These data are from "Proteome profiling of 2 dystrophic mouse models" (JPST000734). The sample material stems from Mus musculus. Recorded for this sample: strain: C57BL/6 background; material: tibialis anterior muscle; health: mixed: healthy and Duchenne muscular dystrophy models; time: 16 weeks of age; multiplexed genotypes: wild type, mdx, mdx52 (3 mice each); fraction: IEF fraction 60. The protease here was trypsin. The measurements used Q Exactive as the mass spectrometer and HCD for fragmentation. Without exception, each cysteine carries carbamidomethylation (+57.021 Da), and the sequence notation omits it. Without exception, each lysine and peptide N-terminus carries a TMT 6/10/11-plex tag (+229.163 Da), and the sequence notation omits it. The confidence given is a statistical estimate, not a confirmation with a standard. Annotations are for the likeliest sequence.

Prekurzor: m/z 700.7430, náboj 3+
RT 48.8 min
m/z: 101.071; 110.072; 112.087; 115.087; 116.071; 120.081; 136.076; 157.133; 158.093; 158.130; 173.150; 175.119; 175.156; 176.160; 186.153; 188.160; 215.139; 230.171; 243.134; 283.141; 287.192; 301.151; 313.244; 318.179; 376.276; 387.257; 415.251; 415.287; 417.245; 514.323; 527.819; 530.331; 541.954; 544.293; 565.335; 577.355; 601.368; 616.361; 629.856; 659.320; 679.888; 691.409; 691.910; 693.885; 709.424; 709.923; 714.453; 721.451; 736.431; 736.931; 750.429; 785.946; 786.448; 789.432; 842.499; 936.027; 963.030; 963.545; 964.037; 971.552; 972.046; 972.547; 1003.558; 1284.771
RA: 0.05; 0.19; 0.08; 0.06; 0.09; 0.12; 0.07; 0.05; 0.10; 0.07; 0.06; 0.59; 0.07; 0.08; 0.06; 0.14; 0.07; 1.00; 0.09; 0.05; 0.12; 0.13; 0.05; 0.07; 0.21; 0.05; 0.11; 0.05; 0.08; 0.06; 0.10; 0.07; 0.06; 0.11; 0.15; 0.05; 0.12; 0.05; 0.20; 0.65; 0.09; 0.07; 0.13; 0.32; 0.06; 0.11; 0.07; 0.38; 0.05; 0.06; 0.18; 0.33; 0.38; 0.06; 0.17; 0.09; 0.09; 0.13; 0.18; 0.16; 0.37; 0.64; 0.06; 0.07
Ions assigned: 175.119 y1 +R | 318.179 y2 +E[+14.0157] | 417.245 y3 +V | 530.331 y4 +I | 601.368 y5 +A | 714.453 y6 +L | 971.552 y8 +EQ | 721.451 y10^2 +LK | 287.192 b1 +G | 415.251 b2 +Q | 544.293 b3 +E | 659.320 b4 +D | 565.335 b6^2 +LK | 629.856 b7^2 +E | 693.885 b8^2 +Q | 750.429 b9^2 +L | 785.946 b10^2 +A | 963.545 b13^2 +IVE[+14.0157] | 158.093 y1-17 | 301.151 y2-17 | 387.257 a2 | 215.139 int(VE[+14.0157]-28) | 243.134 int(VE[+14.0157]) | 101.071 Q immonium | 112.087 R-17 immonium | 230.171 whole tag | 786.448 b10^2 iso1
Putative peptide: GQEDLKEQLAIVE[+14.0157]R
Probability correct: 90%
Calculated mass: 2099.1992 Da
Precursor mass error: +3.8 ppm
Intensity explained: 59%
Bonds covered: 12 of 13
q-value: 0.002